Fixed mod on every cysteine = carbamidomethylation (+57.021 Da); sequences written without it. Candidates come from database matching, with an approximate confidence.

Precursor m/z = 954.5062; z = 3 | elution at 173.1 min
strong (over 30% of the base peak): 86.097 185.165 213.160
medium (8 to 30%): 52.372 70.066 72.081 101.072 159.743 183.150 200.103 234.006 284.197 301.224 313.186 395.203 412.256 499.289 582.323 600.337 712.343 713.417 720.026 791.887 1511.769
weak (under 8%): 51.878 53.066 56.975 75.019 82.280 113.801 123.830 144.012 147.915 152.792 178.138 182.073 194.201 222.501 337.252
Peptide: VIAQSTLWGIPIPAHTTALSFFDGYR (good, 90%)
PTMs: none; Molecular formula: C135H201N33O36; Calculated mass: 2860.4912 Da; Error: +1.9 ppm; Intensity explained: 71%; Bond coverage: 8 of 25; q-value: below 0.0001; Protein: 6-phosphogluconate dehydrogenase, decarboxylating (CNAG_07561, J9VI11); Protein's organism: Cryptococcus neoformans; Measured neutral mass: 2860.497 Da; Order taken from the database: V1-I2, W8-I12, P13-D23, G24-R26
Assigned peaks: y3 = 395.203, y14++ = 791.887, b2 = 213.160, b3 = 284.197, b4 = 412.256, b5 = 499.289, b6 = 600.337, b7 = 713.417, b6-H2O = 582.323, a2 = 185.165, internal-AQ = 200.103, internal-IAQ = 313.186, immonium P = 70.066, immonium V = 72.081, immonium L/I = 86.097, immonium Q = 101.072

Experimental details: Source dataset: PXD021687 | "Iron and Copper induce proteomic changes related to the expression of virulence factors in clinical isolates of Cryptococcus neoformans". The sample originates from Cryptococcus neoformans VNI. Experimental condition: strain: clinical isolate 2807 (VNI); material: cytoplasmic protein extract of yeast cells; medium: minimal medium. The protease here was trypsin. Spectrometer: Q Exactive HF.